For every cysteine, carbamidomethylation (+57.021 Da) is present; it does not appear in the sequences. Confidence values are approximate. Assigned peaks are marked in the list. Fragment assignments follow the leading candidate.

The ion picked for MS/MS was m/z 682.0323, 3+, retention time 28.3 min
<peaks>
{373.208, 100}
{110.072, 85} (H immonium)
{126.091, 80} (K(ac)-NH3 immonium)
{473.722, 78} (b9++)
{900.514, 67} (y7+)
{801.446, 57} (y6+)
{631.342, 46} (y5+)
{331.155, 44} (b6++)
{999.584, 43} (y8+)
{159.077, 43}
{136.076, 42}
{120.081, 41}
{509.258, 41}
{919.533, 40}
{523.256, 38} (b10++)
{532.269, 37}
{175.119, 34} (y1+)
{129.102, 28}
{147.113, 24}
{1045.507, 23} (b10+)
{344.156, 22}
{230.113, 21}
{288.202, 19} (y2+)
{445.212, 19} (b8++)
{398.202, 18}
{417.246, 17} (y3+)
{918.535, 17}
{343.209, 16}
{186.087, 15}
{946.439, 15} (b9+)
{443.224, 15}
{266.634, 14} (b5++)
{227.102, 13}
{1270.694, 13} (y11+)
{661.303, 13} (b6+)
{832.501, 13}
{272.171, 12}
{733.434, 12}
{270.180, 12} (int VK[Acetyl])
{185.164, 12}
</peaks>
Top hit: HSVAHEIDGVVVK[Acetyl]VDEIR - firm
Mods: acetylation on K13
Elemental formula: C89H146N26O29
Error: +0.1 ppm
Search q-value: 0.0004
Source protein: DNA ligase 1 (ligA1, Q9Z585)
Location: 293-310
Measured neutral mass: 2043.075 Da
Order not shown by the fragments: H1-H5, V14-D15
Probably mixed in: TGANVSVIFVPEK, charge 2, m/z 680.88; its peaks: y1+ 147.113, b2+ 159.077, b3+ 230.113, b4+ 344.156, y3+ 373.208, b5+ 443.224, y8+ 918.535

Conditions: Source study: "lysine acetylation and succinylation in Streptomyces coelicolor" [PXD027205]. Sample species: Streptomyces coelicolor. The sample: strain: M145; material: mycelium cells; medium: TSB with 50 mM glucose; time: log phase, 2 days. Enzyme: trypsin. Tandem mass spectra were obtained on Q Exactive HF-X by means of HCD fragmentation.